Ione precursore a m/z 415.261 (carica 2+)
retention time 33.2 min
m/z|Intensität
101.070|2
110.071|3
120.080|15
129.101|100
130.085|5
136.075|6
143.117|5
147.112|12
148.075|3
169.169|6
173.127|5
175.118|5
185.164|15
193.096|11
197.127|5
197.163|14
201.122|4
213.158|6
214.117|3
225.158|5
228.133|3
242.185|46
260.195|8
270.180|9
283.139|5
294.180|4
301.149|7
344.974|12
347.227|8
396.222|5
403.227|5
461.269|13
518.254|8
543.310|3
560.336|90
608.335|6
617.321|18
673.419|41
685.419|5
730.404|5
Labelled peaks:
  147.112 y1
  260.195 y2
  347.227 y3
  461.269 y4
  560.336 y5
  673.419 y6
  270.180 b2
  130.085 y1-NH3
  543.310 y5-NH3
  129.101 a1
  242.185 a2
  173.127 int SL-CO
  185.164 int IV-CO
  201.122 int SL
  213.158 int IV
  214.117 int VN
  283.139 int VNS-H2O
  301.149 int VNS
Best hit: [Carbamidomethyl]-VIVNSLK, 85%; alternatively another sequence or form, 15%
Formula: C37H68N10O11
Monoisotopic mass: 828.5069 Da
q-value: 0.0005
Protein match: Acid ceramidase (ASAH1, Q13510)
Location: 75-81
Residues the ladder does not order: none

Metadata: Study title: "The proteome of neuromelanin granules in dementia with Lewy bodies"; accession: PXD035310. Sample organism: Homo sapiens. Exploratory study of the proteome of neuromelanin granules and the surrounding substantia nigra tissue, isolated by laser microdissection from post-mortem brains of dementia with Lewy bodies cases and healthy controls. Global label-free data-dependent proteomics was validated by targeted parallel reaction monitoring. Digestion: trypsin. MS2 spectra: HCD, acquired on Orbitrap Fusion Lumos.